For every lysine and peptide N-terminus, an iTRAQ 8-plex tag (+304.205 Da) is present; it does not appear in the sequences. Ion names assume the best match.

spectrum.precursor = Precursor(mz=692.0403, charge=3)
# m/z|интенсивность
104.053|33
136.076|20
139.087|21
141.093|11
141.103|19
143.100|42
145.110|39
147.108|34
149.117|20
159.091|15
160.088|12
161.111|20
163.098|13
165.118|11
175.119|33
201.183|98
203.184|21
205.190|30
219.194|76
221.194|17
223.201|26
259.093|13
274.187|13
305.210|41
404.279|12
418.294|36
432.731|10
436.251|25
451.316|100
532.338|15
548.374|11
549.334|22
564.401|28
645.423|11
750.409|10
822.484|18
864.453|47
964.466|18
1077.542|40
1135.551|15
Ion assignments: y1 (451.316); y2 (564.401); y4 (822.484); b1 (436.251); b2 (549.334); b4 (750.409); b5 (864.453); y2-NH3++ (274.187); b8-H2O (1135.551); imm M (104.053); cleaved tag (305.210)
Peptide candidates: {"MLSNNMASVEELK": 0.99}
Modified residues: only the fixed ones; Molecular formula: C74[13C]14H152N22[15N]2O28S2; Share of listed intensity explained: 32%; Bond coverage: 7 of 12; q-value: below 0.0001; Observed mass: 2073.099 Da

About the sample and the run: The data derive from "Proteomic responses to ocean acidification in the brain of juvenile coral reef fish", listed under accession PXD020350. The origin of the sample is Acanthochromis polyacanthus. Sample conditions: material: whole brain; time: juvenile, 5 weeks old; extract: protein, tryptic peptides, SCX fractionated; mixed channels: control and elevated CO2 (short-term, long-term, inter-generational) for sensitive and tolerant parental phenotypes. The protein sample was treated with trypsin for digestion. Instrument | Q Exactive HF.